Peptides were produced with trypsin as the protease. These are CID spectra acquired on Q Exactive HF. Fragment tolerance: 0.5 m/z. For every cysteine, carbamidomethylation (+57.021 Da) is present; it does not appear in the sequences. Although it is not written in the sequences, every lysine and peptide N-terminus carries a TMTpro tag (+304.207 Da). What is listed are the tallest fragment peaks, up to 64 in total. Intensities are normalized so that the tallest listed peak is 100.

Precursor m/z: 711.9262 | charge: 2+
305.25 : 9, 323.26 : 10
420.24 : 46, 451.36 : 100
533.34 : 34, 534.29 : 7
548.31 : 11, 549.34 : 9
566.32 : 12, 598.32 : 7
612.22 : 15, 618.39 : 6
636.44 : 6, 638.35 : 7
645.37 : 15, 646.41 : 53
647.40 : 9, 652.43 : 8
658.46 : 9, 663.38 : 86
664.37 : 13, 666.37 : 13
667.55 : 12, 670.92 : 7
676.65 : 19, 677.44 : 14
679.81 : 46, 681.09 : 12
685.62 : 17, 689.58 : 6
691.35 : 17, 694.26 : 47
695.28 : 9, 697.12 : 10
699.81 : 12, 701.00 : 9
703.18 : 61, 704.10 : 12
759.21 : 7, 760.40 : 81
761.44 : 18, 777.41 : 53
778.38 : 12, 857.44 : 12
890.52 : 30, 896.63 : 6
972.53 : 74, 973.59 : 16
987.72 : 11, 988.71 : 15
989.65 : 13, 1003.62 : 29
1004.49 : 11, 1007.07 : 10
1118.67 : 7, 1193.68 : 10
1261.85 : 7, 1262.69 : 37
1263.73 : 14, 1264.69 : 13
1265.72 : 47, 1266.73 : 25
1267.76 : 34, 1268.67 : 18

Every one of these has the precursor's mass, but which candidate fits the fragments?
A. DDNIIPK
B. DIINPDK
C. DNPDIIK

B fits best. Matched b and y ions: 5 for A, 12 for B and 6 for C.

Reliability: 0.99
Assignments:
b1+	420.24
y1+	451.36
b2+	533.34
b2+ iso1	534.29
y2-H2O+	548.31
y2+	566.32
a3+	618.39
y3-H2O+	645.37
b3+	646.41
b3+ iso1	647.40
y3+	663.38
y3+ iso1	664.37
precursor-H2O++	703.18
b4+	760.40
b4+ iso1	761.44
y4+	777.41
y4+ iso1	778.38
b5+	857.44
y5+	890.52
b6+	972.53
b6+ iso1	973.59
y6+	1003.62
y6+ iso1	1004.49